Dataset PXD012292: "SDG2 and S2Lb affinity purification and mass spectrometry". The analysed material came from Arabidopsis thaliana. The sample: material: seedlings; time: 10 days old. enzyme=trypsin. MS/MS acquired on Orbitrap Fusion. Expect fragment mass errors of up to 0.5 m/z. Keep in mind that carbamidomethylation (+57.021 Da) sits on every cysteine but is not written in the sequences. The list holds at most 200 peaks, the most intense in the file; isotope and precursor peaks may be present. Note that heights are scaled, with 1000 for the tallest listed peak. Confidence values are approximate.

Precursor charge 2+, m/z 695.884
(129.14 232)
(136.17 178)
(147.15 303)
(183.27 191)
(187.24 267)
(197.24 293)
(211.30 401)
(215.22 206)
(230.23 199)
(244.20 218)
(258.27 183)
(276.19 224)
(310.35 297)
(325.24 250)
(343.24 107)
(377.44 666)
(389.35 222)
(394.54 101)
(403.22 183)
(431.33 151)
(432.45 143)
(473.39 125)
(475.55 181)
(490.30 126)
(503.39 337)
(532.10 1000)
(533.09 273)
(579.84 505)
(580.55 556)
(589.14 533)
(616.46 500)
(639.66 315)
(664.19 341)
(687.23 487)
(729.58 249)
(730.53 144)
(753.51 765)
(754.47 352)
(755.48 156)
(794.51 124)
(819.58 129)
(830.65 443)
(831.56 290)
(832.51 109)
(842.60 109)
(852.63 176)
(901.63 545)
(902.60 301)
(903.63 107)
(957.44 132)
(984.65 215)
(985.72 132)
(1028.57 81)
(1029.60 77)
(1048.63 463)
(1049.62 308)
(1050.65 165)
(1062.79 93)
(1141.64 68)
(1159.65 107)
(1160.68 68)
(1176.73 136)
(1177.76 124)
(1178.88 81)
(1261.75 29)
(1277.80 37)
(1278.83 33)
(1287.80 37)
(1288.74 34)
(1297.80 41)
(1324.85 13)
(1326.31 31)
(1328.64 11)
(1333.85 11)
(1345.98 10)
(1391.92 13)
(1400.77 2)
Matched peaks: 147.15 y1 +K, 276.19 y2 +E, 389.35 y3 +L, 503.39 y4 +N, 616.46 y5 +L, 729.58 y6 +I, 830.65 y7 +T, 901.63 y8 +A, 1048.63 y9 +M[Oxidation], 1176.73 y10 +Q, 589.14 y10²⁺, 1277.80 y11 +T, 639.66 y11²⁺, 215.22 b2 +LT, 343.24 b3 +Q, 490.30 b4 +M[Oxidation], 129.14 y1-H2O, 258.27 y2-H2O, 1159.65 y10-NH3, 197.24 b2-H2O, 325.24 b3-H2O, 473.39 b4-NH3, 984.65 b9-H2O, 187.24 a2, 687.23 parent-H2O²⁺, 730.53 y6+i, 831.56 y7+i, 902.60 y8+i, 985.72 b9-H2O+i, 1049.62 y9+i, 1160.68 y10-NH3+i, 1177.76 y10+i, 1278.83 y11+i
Assignment: LTQM[Oxidation]ATILNLEK (almost certain)
Calculated monoisotopic mass: 1389.7538 Da; Explained intensity: 49%; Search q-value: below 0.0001; Stretches of unproven order: none